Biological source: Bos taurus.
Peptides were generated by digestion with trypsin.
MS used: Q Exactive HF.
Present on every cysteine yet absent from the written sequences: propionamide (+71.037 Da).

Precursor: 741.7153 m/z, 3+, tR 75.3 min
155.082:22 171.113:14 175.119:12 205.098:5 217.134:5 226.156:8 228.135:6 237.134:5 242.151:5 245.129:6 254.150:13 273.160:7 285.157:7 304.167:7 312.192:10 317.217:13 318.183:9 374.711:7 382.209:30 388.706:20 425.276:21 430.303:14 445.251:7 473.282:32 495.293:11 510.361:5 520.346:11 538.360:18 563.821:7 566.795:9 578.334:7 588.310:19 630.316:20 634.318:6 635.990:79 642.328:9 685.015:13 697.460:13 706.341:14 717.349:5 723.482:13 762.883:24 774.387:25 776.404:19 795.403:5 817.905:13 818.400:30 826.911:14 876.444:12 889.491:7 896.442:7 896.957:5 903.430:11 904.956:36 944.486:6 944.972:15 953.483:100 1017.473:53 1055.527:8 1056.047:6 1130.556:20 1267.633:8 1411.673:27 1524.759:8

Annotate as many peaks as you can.
175.119: y1 +R
473.282: y4 +LNA
588.310: y5 +D
774.387: y6 +W
903.430: y7 +E
1017.473: y8 +N
1130.556: y9 +I
1267.633: y10 +H
634.318: y10^2+
1411.673: y12 +GS
706.341: y12^2+
1524.759: y13 +I
762.883: y13^2+
826.911: y14^2+ +Q
876.444: y15^2+ +V
904.956: y16^2+ +G
953.483: y17^2+ +P
635.990: y17^3+
685.015: y18^3+ +F
1055.527: y19^2+ +G
171.113: b2 +LG
318.183: b3 +F
817.905: y14-18^2+
818.400: y14-17^2+
896.442: y16-17^2+
944.486: y17-18^2+
944.972: y17-17^2+
155.082: int PG
205.098: int GF
217.134: int FP-28
228.135: int VQ
242.151: int QI
245.129: int FP
254.150: int PGV
285.157: int GVQ
382.209: int PGVQ
495.293: int PGVQI

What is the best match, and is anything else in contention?
LGFPGVQIGSHINEWDLNAR
Confidence in the match: 0.99